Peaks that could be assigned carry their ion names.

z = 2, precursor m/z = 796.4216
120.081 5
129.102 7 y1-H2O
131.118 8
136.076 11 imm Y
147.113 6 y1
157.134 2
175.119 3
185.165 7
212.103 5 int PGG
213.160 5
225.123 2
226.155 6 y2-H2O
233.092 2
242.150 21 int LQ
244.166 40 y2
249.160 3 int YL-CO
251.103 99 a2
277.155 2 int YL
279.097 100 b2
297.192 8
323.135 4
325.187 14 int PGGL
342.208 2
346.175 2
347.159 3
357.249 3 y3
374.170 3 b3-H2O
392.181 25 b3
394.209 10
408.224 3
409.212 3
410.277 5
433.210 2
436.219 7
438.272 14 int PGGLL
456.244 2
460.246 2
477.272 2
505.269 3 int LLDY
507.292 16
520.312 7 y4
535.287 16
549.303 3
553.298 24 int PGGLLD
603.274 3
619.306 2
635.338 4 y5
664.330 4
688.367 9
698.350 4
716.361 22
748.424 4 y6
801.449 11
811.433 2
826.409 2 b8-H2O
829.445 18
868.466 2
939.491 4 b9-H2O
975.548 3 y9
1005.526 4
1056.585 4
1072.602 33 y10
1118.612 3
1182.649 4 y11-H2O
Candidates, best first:
1) DYLQPGGLLDYIPK (confidence 0.99)
Mods: none
Molecular formula: C75H114N16O22
Calculated monoisotopic mass: 1590.8294 Da
Error: -0.4 ppm
Cleavages seen: 10 of 13
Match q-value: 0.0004

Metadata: Organisms in this study: Spodoptera frugiperda and Trichoplusia ni. Conditions of this sample: strain: Sf21; material: cells; extract: tryptic peptides, high pH reversed-phase prefractionated; method: MaxQuant Andromeda peak list, HCD FTMS. The peptides come from proteins digested with trypsin. Peaks come from MaxQuant's processed lists, in which most multiply charged fragments are given as 1+.